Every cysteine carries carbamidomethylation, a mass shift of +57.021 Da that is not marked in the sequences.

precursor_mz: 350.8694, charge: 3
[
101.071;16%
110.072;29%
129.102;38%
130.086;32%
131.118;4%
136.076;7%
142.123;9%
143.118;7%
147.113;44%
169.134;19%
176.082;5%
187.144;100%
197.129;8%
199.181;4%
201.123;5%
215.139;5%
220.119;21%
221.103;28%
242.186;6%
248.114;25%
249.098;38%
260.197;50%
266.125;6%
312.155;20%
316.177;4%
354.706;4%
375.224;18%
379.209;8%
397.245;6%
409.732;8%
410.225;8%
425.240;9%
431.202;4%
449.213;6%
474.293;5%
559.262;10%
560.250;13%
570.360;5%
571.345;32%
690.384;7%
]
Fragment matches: 101.07: Imm-Q, 110.07: Imm-H, 129.10: y1-H2O+, 130.09: y1-NH3+, 147.11: y1+, 187.14: a2+, 197.13: b2-H2O+, 215.14: b2+, 242.19: y2-H2O+, 260.20: y2+, 266.13: internal QH, 312.16: internal PVN[Deamidated], 354.71: y6++, 375.22: y3+, 379.21: internal IQH, 410.23: y7-NH3++, 425.24: internal PVN[Deamidated]I, 449.21: internal HPVN[Deamidated], 474.29: y4+, 571.35: y5+
Suggested sequence: TIQHPVN[Deamidated]IK
How sure: 0.99
PTMs: deamidation on N7
Elemental formula: C47H79N13O14
Error: -0.5 ppm
Cleavages seen: 7 of 8
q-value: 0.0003
Protein match: Spore coat protein, manganese catalase (cotD, Q181Y5)
Taxon: Clostridioides difficile

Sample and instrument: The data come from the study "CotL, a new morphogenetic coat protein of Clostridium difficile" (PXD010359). Species: Clostridioides difficile 630. Protease: trypsin. Data were collected with HCD fragmentation on Q Exactive HF.